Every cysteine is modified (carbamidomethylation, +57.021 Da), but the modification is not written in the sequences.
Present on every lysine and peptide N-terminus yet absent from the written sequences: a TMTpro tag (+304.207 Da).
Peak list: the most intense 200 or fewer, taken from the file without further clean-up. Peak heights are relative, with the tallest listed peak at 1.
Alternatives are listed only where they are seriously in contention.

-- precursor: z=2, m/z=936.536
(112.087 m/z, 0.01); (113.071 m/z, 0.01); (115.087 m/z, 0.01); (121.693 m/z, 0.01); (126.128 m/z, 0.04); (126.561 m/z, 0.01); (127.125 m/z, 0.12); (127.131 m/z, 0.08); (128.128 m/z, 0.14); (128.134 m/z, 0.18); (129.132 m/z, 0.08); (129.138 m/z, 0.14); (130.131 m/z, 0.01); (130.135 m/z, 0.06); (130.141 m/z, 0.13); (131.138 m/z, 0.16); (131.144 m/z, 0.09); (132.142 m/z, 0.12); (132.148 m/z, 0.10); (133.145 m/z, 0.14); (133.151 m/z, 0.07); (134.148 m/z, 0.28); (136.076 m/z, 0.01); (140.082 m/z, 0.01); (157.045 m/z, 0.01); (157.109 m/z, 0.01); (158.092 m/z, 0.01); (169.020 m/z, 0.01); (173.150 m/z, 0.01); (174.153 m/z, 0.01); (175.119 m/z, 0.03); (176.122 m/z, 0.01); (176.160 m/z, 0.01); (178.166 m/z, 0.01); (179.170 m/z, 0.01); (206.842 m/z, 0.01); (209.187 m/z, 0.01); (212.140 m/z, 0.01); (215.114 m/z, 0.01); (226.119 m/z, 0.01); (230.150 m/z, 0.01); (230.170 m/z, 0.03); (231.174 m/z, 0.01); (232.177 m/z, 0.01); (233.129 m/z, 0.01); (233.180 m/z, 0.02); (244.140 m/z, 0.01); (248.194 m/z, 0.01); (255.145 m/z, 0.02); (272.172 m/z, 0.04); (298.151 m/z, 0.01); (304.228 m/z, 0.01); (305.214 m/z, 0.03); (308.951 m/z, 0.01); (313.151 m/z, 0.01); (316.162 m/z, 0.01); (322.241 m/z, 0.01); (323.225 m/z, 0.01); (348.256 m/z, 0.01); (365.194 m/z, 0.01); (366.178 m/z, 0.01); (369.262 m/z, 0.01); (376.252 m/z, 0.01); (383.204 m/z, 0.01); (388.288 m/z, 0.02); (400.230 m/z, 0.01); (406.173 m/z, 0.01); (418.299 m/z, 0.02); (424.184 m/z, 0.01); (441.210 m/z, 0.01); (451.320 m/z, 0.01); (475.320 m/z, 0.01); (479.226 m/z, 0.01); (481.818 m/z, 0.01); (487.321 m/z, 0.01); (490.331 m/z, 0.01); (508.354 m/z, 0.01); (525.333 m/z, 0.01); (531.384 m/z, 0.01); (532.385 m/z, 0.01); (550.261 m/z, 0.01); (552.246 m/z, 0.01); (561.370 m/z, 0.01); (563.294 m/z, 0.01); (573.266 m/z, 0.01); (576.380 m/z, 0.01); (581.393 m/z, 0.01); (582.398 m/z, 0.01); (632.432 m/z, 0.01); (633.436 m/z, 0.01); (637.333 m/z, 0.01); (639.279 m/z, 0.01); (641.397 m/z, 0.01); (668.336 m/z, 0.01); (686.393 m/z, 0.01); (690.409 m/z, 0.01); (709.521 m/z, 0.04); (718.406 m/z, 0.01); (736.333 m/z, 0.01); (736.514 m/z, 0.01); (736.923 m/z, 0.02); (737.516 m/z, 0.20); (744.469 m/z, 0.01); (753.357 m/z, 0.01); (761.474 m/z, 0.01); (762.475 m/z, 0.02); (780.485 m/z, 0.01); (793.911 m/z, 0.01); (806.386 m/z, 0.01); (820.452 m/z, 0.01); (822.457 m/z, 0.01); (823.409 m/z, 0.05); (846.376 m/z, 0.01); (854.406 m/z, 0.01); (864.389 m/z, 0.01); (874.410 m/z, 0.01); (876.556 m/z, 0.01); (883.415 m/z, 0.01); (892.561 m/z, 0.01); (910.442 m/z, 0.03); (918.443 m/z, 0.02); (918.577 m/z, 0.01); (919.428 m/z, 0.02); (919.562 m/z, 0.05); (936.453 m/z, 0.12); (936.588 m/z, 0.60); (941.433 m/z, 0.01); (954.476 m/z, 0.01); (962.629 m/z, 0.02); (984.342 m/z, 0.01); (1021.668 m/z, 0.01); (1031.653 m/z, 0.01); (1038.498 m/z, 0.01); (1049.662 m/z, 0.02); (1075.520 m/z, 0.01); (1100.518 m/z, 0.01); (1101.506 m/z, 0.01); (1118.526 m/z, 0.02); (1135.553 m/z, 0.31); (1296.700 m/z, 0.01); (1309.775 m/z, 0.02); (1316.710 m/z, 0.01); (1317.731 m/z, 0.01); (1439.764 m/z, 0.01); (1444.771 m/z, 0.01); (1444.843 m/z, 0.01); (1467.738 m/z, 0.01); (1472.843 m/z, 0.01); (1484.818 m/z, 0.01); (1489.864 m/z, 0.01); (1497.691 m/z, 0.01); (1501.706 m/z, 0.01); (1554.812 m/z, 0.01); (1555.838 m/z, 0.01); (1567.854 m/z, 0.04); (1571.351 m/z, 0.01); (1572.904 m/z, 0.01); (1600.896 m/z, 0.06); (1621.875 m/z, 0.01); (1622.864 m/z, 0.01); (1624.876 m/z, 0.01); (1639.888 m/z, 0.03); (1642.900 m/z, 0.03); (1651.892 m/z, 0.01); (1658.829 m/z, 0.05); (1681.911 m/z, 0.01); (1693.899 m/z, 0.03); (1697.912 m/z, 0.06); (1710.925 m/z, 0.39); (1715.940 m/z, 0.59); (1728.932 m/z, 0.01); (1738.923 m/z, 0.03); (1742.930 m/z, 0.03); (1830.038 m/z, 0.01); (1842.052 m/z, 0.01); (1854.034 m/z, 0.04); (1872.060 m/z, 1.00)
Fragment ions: 175.119 y1, 272.172 y2, 400.230 y3, 563.294 y4, 823.409 y6, 910.442 y7, 1038.498 y8, 1135.553 y9, 737.516 b1, 962.629 b3, 1049.662 b4, 1309.775 b6, 1472.843 b7, 736.923 b7(2+), 1600.896 b8, 157.109 y1-H2O, 158.092 y1-NH3, 255.145 y2-NH3, 383.204 y3-NH3, 806.386 y6-NH3, 1118.526 y9-NH3, 1031.653 b4-H2O, 709.521 a1, 1021.668 a4, 1444.843 a7, 1572.904 a8, 1872.060 precursor, 313.151 int PQS, 424.184 int PYY, 552.246 int PYYQ, 573.266 int PQSPY, 736.333 int PQSPYY, 112.087 imm R-NH3, 136.076 imm Y, 305.214 tag ion, 126.128 tag reporter, 127.125 tag reporter, 127.131 tag reporter, 128.128 tag reporter, 128.134 tag reporter, 129.132 tag reporter, 129.138 tag reporter, 130.131 tag reporter, 130.135 tag reporter, 130.141 tag reporter, 131.138 tag reporter, 131.144 tag reporter, 132.142 tag reporter, 132.148 tag reporter, 133.145 tag reporter, 133.151 tag reporter, 134.148 tag reporter, 176.122 y1 M+1
Best candidate: KPQSPYYQPR, very strong, 99%
Modified residues: only the fixed ones | Formula: C74[13C]14H136N18[15N]4O22 | Theoretical neutral mass: 1871.0551 Da | Intensity explained: 60% | Bonds covered: 8 of 9 | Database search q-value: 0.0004 | Source protein: Alpha-2-macroglobulin (LOC103057914, A0A9F5J5F3) | Residues: 1180-1189 | Taxon: Python bivittatus | Neutral mass: 1871.057 Da | Order not fixed by the main ion series: P5-Y6

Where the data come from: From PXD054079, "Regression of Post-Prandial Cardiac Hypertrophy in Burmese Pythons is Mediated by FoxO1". The specimen is from Python bivittatus. The study asks how post-prandial cardiac hypertrophy in Burmese pythons regresses during fasting after a meal. Python ventricular tissue from several feeding timepoints (2 pythons per timepoint, 2 preparations per ventricle) was profiled by TMT-based proteomics alongside transcriptomics, and FoxO1 function was tested in cultured cardiomyocytes treated with post-fed python plasma. Proteins were cut into peptides with trypsin. Acquired on Q Exactive HF-X. The peak lists were processed by MaxQuant, which moves fragments of known charge to their 1+ m/z.